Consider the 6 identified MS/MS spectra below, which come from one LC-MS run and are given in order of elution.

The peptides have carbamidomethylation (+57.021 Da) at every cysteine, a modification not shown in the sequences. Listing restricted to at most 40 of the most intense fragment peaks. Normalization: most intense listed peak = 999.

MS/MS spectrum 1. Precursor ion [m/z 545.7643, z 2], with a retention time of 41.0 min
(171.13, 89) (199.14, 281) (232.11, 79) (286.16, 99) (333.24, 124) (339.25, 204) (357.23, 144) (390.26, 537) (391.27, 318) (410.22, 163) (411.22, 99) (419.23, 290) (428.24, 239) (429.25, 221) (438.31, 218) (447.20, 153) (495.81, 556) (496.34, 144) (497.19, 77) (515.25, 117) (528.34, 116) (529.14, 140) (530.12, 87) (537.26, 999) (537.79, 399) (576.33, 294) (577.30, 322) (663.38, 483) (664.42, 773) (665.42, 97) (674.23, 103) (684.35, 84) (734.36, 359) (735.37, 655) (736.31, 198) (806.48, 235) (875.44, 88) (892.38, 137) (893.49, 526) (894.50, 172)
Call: TPSAASWGTGR [confident, 99%]
Assigned peaks:
232.11	y2
333.24	y3
390.26	y4
576.33	y5
663.38	y6
734.36	y7
892.38	y9
447.20	y9++
199.14	b2
286.16	b3
357.23	b4
428.24	b5
515.25	b6
875.44	y9-NH3
339.25	b4-H2O
410.22	b5-H2O
171.13	a2
537.26	parent-H2O++

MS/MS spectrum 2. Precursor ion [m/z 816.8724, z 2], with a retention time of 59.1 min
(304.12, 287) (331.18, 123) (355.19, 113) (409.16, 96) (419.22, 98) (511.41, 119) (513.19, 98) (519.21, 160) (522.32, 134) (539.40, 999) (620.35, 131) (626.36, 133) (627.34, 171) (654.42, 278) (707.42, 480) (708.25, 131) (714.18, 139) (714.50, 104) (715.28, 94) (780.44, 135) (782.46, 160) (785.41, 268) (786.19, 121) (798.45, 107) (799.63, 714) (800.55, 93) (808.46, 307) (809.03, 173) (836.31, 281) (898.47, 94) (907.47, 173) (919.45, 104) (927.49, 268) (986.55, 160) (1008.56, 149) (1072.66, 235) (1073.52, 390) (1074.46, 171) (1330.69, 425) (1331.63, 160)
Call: MAQMVSSLASHADER [confident, 99%]
Assigned peaks:
304.12	y2
419.22	y3
627.34	y5
714.18	y6
785.41	y7
898.47	y8
1072.66	y10
331.18	b3
919.45	b9
620.35	a6

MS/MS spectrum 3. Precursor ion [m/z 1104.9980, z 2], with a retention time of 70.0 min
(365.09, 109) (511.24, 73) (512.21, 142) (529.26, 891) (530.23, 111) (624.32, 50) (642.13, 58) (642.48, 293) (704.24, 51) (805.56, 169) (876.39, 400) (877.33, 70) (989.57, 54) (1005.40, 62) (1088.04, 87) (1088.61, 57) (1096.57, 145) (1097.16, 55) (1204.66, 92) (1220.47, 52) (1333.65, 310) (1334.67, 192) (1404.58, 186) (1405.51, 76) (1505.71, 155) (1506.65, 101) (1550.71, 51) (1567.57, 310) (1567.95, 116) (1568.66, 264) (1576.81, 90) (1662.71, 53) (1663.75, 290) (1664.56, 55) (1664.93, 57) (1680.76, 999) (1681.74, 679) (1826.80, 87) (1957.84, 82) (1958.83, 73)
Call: HNMYSAGDETNLAYLPNNGK [confident, 99%]
Assigned peaks:
529.26	y5
642.48	y6
805.56	y7
989.57	y9
1204.66	y11
1333.65	y12
1505.71	y14
1576.81	y15
1663.75	y16
1826.80	y17
1957.84	y18
704.24	b6
1005.40	b9
1220.47	b11
1404.58	b13
1567.57	b14
1680.76	b15
511.24	y5-H2O
512.21	y5-NH3
624.32	y6-H2O
365.09	b3-H2O
1088.61	b10-H2O
1550.71	b14-NH3
1662.71	b15-H2O
876.39	y8 or b8
530.23	y5 isotope
1334.67	y12 isotope
1405.51	b13 isotope
1506.65	y14 isotope
1664.56	y16 isotope
1681.74	b15 isotope
1958.83	y18 isotope

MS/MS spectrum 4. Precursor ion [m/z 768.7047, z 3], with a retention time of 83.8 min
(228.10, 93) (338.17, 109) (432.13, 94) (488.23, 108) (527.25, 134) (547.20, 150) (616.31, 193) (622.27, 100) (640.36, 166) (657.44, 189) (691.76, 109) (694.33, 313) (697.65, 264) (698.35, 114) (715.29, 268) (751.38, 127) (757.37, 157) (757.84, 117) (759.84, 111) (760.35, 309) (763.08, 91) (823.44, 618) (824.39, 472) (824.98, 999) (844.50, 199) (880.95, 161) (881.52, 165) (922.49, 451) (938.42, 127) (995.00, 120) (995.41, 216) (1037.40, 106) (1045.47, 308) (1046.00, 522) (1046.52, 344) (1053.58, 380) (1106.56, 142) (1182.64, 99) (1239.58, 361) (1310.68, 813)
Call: TLTNNLPEVEHPDTIYEYR [probable, 90%]
Assigned peaks:
338.17	y2
844.50	y6
880.95	y14++
938.42	y15++
995.41	y16++
1045.47	y17++
697.65	y17+++
657.44	b6
527.25	b5-NH3
640.36	b6-NH3
547.20	b10-H2O++
616.31	b11-NH3++ or b11-H2O++
763.08	parent-H2O+++

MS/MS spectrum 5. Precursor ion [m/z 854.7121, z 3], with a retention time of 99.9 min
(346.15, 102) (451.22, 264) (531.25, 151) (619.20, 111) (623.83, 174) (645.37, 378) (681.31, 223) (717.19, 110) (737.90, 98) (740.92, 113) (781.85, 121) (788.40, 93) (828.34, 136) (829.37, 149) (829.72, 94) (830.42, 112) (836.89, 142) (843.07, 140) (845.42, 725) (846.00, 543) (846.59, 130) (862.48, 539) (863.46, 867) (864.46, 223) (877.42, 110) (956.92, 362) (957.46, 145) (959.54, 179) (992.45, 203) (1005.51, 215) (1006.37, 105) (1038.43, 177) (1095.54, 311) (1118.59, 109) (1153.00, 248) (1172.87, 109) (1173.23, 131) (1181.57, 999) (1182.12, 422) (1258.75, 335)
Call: SLGDNYCDYIDKLCSLNNAGNR [confident, 99%]
Assigned peaks:
346.15	y3
531.25	y5
645.37	y6
845.42	y8
1005.51	y9
1118.59	y10
623.83	y11++
681.31	y12++
737.90	y13++
956.92	y16++
1038.43	y17++
1095.54	y18++
1153.00	y19++
1181.57	y20++
788.40	y20+++
959.54	b16++
828.34	y8-NH3
1006.37	y9 isotope

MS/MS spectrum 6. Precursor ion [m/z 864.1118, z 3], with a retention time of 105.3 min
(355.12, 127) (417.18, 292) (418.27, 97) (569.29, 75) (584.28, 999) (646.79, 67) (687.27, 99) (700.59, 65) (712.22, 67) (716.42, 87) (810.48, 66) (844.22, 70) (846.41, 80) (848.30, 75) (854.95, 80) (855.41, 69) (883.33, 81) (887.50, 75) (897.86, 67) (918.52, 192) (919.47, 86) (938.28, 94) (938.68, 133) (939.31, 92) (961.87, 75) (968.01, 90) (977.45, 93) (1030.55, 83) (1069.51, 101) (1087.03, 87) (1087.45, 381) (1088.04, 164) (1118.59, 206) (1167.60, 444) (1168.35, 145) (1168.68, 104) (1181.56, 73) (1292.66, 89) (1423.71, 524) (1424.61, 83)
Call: AALVPGNCLPLEGMPPGTVINNVEK [probable, 90%]
Assigned peaks:
716.42	y6
1167.60	y11
584.28	y11++
848.30	y16++
1118.59	y21++
1168.35	y22++
355.12	b4
1292.66	b13
646.79	b13++
1423.71	b14
712.22	b14++
938.28	b19++
1424.61	b14 isotope

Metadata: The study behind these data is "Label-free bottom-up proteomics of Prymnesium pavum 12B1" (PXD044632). The sample is from Prymnesium parvum. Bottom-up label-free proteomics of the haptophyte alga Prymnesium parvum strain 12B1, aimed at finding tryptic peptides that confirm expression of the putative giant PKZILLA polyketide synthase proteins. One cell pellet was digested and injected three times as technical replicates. Conditions of this sample: strain: 12B1; material: lyophilized cell pellet; extract: tryptic peptides (urea/SDS lysate). The digestion used trypsin. Measured on Orbitrap Fusion (CID). Fragment m/z values are accurate only to about 0.5.